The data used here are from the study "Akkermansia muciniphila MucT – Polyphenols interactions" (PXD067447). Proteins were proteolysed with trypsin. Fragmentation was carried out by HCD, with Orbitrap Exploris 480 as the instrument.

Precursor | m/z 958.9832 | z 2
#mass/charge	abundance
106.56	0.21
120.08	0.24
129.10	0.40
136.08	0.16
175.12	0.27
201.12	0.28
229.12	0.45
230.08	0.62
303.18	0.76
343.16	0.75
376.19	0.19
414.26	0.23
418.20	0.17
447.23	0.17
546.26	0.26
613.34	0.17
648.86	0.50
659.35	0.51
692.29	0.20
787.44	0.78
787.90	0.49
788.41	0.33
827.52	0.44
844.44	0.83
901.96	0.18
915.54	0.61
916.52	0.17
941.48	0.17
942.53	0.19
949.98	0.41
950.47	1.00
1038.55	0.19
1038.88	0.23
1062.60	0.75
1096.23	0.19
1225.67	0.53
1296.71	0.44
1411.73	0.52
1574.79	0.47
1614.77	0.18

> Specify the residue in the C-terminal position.
Arginine [R].

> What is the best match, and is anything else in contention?
NDIYDAYFKKLQDAGR
Reliability: firm

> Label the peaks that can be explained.
mz,ion
120.08,immonium F
136.08,immonium Y
175.12,y1
201.12,int(DI-CO)
229.12,int(DI)
230.08,b2
303.18,y3
343.16,b3
418.20,y4
546.26,y5
613.34,y10^2
648.86,y11^2
659.35,y6
692.29,b6
787.44,y7
787.90,y13^2
844.44,y14^2
901.96,y15^2
915.54,y8
950.47,prec-NH3^2
1062.60,y9
1225.67,y10
1296.71,y11
1411.73,y12
1574.79,y13
1614.77,b13

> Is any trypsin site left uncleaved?
Number missed: 2, directly after K9 and K10.

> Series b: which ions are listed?
b2, b3, b6 and b13.